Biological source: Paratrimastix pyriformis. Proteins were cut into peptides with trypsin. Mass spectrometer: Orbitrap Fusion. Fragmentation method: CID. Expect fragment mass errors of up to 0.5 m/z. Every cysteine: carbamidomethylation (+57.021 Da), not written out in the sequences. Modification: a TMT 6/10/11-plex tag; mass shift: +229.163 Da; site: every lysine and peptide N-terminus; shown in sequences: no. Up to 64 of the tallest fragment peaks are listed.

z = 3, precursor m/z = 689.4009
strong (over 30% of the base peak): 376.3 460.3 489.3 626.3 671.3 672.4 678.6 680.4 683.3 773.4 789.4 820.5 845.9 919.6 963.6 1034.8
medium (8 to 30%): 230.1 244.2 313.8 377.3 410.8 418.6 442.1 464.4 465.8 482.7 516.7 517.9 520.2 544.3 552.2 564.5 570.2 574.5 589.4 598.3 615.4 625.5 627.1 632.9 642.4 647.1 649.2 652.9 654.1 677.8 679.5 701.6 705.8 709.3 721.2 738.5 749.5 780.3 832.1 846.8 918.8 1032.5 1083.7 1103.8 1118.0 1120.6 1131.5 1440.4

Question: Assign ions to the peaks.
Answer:
376.3  y1 +K
489.3  y2 +L
626.3  y3 +H
313.8  y3^2+
773.4  y4 +F
963.6  y5 +W[Trp->Kynurenin]
1034.8  y6 +A
574.5  y7^2+ +L
749.5  b5
820.5  b6 +A
919.6  b7 +V
460.3  b7^2+
1032.5  b8 +L
1103.8  b9 +A
552.2  b9^2+
721.2  b11^2+ +W[Trp->Kynurenin]F
789.4  b12^2+ +H
845.9  b13^2+ +L
627.1  y3 M+1

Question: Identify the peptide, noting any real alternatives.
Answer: TAFAEAVLAW[Trp->Kynurenin]FHLK (high, 90%)

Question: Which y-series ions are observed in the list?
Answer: y1, y2, y3, y4, y5, y6 and y7.

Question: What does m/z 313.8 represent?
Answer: The ion y3^2+ accounts for m/z 313.8: the last 3 residues (HLK), charge 2+.

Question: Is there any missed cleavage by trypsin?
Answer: No missed cleavages.

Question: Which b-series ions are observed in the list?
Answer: b5, b6, b7, b8, b9, b11, b12 and b13.